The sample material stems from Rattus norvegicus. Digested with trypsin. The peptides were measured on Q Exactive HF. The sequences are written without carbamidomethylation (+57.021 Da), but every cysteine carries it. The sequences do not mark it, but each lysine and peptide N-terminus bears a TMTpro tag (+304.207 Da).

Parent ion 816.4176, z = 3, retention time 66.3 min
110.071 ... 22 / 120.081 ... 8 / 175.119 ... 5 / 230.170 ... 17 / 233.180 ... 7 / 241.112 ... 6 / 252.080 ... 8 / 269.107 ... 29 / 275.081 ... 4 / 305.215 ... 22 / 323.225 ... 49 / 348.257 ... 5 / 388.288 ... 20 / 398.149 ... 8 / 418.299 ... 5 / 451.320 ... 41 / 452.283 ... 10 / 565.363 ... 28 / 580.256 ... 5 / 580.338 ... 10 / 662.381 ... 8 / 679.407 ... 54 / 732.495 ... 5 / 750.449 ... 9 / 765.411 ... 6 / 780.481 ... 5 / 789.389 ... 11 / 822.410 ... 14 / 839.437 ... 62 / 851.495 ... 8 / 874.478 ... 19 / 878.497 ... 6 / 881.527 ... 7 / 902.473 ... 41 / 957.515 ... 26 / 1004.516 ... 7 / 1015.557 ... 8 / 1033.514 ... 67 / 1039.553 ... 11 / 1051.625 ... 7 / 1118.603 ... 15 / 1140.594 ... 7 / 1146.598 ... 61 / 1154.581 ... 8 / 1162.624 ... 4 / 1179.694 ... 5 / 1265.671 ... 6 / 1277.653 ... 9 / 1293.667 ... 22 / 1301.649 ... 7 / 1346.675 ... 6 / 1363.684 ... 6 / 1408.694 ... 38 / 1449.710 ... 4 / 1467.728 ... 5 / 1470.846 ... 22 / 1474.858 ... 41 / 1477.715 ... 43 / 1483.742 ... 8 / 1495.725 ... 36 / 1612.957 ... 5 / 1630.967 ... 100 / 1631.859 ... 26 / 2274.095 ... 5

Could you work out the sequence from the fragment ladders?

The neutral mass is 2446.231 Da for the 3+ precursor at m/z 816.4176.

Starting from water plus a proton (19.018), the y series reads from the C-terminus:
y1 451.320: +432.302 = K(+304.21)
y2 565.363: +114.043 = N
y3 679.407: +114.044 = N
y4 839.437: +160.030 = C(+57.02)
y6 1039.553: +200.116 = a mass that would fit L/I + S, or T + V
y7 1154.581: +115.028 = D
y8 1301.649: +147.068 = F
The whole peptide (MH+) lies 1145.59 above the last y ion, matching a gap that this step does not resolve

b-ion series, N-terminus onward, starting at 1.007 (a proton):
b? 789.389: +788.382 = a gap that this step does not resolve
b? 902.473: +113.084 = L/I
b? 1033.514: +131.041 = M
b? 1146.598: +113.084 = L/I
b? 1293.667: +147.069 = F
b? 1408.694: +115.027 = D
b? 1495.725: +87.031 = S

From b 1495.725, y 839.437 and the neutral mass: 113.08 = L/I

From these steps alone: (788.382 Da)LMLFDSLCNNK. I and L are not distinguished.

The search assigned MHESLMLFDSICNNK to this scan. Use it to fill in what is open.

The gap of 788.382 is [+304.2071]-MHES, calculated 788.381.
Total: 2446.230 Da calculated, 2446.231 Da from the precursor.

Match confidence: almost certain
Peak annotations:
  110.07 immonium H
  120.08 immonium F
  275.08 int(CN)
  305.22 intact tag
  451.32 y1
  565.36 y2
  662.38 y3-NH3
  679.41 y3
  789.39 b4
  822.41 y4-NH3
  839.44 y4
  874.48 a5
  902.47 b5
  1033.51 b6
  1039.55 y6
  1118.60 a7
  1146.60 b7
  1154.58 y7
  1265.67 a8
  1293.67 b8
  1301.65 y8
  1408.69 b9
  1467.73 a10
  1477.72 b10-H2O
  1495.73 b10